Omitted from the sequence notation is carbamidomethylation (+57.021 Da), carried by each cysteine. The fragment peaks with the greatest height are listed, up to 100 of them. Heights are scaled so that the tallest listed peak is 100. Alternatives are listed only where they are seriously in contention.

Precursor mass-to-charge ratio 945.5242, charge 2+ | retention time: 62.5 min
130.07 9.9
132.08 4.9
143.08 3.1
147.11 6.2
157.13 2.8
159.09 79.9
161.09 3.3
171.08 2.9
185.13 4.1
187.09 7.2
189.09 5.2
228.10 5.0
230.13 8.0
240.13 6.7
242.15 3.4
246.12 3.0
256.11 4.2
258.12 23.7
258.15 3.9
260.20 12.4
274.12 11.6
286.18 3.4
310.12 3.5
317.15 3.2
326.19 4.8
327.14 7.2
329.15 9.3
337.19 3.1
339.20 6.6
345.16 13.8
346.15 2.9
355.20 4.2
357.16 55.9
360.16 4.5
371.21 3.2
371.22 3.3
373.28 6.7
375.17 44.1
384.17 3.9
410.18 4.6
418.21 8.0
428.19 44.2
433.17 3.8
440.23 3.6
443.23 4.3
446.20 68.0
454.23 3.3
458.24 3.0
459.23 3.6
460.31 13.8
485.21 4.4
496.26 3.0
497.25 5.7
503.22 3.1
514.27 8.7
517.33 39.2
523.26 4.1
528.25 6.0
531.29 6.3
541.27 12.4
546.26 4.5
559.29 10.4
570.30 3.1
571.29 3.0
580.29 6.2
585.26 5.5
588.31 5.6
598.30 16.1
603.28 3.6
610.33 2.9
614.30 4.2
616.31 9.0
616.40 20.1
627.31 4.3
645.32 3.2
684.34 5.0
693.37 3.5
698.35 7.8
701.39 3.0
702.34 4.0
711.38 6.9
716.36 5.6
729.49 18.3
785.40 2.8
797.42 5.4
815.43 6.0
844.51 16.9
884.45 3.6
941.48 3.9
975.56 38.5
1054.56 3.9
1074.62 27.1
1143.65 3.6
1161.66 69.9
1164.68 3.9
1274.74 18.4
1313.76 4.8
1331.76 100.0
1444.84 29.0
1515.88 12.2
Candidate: TSWAIGLSVMDLVGSILK (very strong)
Precursor mass error: +0.3 ppm
Share of listed intensity explained: 80%
Source protein: L-lactate dehydrogenase C chain (LDHC, P07864)
Species: Homo sapiens
Measured neutral mass: 1889.034 Da
Residues whose order the peaks leave open: T1-S2
Peak assignments: 147.11 = y(1) | 157.13 = AI-CO internal | 159.09 = imm. W | 161.09 = a(2) | 171.08 = b(2)-H2O | 185.13 = AI internal | 189.09 = b(2) | 230.13 = WA-CO internal | 240.13 = GLS-H2O internal | 242.15 = AIG internal | 246.12 = SW-CO internal | 256.11 = SW-H2O internal | 258.12 = WA internal | 258.15 = GLS internal | 260.20 = y(2) | 274.12 = SW internal | 327.14 = SWA-H2O internal | 345.16 = SWA internal | 357.16 = b(3)-H2O | 360.16 = MDL internal | 373.28 = y(3) | 375.17 = b(3) | 418.21 = a(4) | 428.19 = b(4)-H2O | 433.17 = SVMD internal | 446.20 = b(4) | 458.24 = SWAI internal | 460.31 = y(4) | 517.33 = y(5) | 531.29 = a(5) | 541.27 = b(5)-H2O | 559.29 = b(5) | 588.31 = a(6) | 598.30 = b(6)-H2O | 616.31 = b(6) | 616.40 = y(6) | 711.38 = b(7)-H2O | 729.49 = y(7) | 844.51 = y(8) | 975.56 = y(9) | 1074.62 = y(10) | 1143.65 = y(11)-H2O | 1161.66 = y(11) | 1274.74 = y(12) | 1313.76 = y(13)-H2O | 1331.76 = y(13) | 1444.84 = y(14) | 1515.88 = y(15)

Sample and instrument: The biological source of the sample is Homo sapiens. Note that fragmentation was by HCD.